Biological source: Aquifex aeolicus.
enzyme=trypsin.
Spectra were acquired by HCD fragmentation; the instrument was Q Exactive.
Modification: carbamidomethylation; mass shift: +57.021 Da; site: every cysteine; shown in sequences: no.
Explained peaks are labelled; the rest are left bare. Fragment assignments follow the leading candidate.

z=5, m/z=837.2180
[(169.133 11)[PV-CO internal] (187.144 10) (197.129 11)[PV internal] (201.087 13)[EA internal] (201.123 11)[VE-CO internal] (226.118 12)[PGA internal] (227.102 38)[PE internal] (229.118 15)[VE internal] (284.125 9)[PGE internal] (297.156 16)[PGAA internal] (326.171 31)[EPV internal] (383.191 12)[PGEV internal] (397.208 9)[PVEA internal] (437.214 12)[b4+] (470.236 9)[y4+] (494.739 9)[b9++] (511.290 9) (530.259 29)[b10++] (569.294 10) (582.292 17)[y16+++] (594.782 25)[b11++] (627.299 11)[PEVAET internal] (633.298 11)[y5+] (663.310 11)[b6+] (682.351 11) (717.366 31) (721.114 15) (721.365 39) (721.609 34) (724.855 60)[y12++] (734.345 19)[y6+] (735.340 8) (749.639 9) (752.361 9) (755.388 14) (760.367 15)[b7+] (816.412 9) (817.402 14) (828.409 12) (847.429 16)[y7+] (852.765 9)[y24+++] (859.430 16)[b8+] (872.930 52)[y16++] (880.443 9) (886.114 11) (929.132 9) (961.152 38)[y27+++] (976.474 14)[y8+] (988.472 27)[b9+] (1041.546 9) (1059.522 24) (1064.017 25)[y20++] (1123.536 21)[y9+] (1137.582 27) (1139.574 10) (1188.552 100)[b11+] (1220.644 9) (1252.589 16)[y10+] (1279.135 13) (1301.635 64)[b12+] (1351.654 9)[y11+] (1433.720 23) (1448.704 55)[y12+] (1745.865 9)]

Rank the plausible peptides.
  GELHPEPVEAELPEVAETKPGEVPGAAPVEFELTYHGEK	0.99

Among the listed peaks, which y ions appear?
y4, y5, y6, y7, y8, y9, y10, y11, y12, y16, y20, y24 and y27.

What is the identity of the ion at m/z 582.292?
That peak, m/z 582.292, is y16+++: the last 16 residues (PGAAPVEFELTYHGEK), charge 3+.

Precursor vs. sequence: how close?
The m/z should be 837.2169 in theory, so the error is +1.3 ppm.